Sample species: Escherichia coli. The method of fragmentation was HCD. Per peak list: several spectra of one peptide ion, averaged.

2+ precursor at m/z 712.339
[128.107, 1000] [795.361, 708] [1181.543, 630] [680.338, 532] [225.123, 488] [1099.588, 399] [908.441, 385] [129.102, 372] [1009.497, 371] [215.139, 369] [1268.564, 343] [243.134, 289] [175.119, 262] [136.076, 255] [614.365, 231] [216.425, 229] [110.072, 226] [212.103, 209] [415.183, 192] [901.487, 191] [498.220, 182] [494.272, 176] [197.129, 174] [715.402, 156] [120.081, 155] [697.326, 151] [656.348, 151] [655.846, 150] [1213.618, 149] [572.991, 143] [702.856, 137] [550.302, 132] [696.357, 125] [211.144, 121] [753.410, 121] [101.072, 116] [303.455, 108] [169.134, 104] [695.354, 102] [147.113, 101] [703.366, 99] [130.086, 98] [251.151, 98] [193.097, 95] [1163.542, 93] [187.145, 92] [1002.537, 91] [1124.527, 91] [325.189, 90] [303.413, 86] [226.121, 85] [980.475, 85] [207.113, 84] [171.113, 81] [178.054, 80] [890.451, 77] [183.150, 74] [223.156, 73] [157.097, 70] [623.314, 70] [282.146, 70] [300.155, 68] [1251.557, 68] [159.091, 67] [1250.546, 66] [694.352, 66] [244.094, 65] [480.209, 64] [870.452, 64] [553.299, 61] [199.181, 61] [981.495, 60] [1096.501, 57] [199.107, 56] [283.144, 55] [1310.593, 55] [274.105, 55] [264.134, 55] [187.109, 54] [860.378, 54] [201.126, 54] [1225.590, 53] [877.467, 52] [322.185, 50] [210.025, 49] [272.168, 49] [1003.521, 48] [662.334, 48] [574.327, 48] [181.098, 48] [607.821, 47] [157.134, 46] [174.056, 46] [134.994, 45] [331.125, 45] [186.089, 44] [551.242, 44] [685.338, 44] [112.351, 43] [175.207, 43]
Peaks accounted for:
y1 175.119
y2 322.185
y4 494.272
y5 623.314
y6 680.338
y7 795.361
y8 908.441
y9 1009.497
y10 1124.527
y11 1181.543
y12 1310.593
b2 243.134
b3 300.155
b4 415.183
y6-H2O 662.334
y11-H2O 1163.542
b2-H2O 225.123
b3-H2O 282.146
b5-H2O 498.220
a2 215.139
internal GDT 274.105
F immonium 120.081
Shortlist:
#1 LS[+42.0106]GDTLDGETAFR - high
Calculated mass: 1422.6627 Da | Matched intensity: 37% | Backbone bonds with an ion: 11 of 12 | Taxon: Escherichia coli | Stretches of unproven order: T10-A11